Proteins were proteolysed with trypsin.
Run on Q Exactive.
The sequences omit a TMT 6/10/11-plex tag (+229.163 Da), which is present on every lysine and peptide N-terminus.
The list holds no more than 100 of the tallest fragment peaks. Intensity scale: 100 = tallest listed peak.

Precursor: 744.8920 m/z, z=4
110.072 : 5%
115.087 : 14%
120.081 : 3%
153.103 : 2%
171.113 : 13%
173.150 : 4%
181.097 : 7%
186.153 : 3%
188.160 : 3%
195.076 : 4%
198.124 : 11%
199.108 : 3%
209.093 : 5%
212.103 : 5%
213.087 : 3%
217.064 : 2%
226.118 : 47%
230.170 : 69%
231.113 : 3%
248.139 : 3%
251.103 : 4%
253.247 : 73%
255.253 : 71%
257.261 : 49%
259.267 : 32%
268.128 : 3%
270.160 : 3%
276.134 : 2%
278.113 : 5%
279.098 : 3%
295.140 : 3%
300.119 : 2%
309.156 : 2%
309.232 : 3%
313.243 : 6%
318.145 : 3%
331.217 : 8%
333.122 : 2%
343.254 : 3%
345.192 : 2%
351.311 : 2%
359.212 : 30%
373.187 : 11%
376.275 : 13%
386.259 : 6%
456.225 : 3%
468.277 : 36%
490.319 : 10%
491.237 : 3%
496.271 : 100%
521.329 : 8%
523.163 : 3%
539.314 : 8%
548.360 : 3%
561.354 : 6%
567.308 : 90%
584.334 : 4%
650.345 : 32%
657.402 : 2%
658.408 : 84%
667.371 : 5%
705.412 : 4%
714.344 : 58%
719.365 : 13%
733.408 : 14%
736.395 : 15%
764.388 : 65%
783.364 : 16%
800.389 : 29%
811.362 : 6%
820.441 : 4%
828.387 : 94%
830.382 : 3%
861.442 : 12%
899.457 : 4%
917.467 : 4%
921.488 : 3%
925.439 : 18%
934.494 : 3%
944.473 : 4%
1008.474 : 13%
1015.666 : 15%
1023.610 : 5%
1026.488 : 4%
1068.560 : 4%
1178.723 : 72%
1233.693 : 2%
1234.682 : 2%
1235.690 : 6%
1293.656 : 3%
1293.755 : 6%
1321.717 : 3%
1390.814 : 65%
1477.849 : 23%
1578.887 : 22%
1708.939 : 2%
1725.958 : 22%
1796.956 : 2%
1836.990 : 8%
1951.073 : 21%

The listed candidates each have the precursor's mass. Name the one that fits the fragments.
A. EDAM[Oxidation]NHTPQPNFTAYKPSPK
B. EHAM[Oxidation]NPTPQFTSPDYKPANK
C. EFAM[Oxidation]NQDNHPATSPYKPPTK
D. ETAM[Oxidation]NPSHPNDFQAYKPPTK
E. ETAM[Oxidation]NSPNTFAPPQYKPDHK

B, i.e. EHAM[Oxidation]NPTPQFTSPDYKPANK. Matched ions (b and y): 3 for A, 19 for B, 2 for C, 2 for D and 2 for E.

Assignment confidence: 0.99
Annotated peaks: 376.275 = y1 | 490.319 = y2 | 561.354 = y3 | 658.408 = y4 | 1015.666 = y5 | 1178.723 = y6 | 1293.755 = y7 | 1390.814 = y8 | 1477.849 = y9 | 1578.887 = y10 | 1725.958 = y11 | 1951.073 = y13 | 359.212 = b1 | 496.271 = b2 | 567.308 = b3 | 714.344 = b4 | 828.387 = b5 | 925.439 = b6 | 1026.488 = b7 | 1708.939 = y11-NH3 | 1836.990 = y12-NH3 | 650.345 = b4-CH4SO | 764.388 = b5-CH4SO | 811.362 = b5-NH3 | 861.442 = b6-CH4SO | 1008.474 = b7-H2O | 331.217 = a1 | 468.277 = a2 | 539.314 = a3 | 800.389 = a5 | 171.113 = int PT-CO | 181.097 = int PT-H2O | 198.124 = int PQ-CO | 199.108 = int PT | 212.103 = int NP | 213.087 = int PD | 226.118 = int PQ | 248.139 = int QF-CO | 251.103 = int DY-CO | 276.134 = int QF | 279.098 = int DY | 300.119 = int SPD | 333.122 = int AM[Oxidation]N | 373.187 = int PQF | 521.329 = int YK | 733.408 = int PDYK | 110.072 = Imm-H | 120.081 = Imm-F | 230.170 = whole tag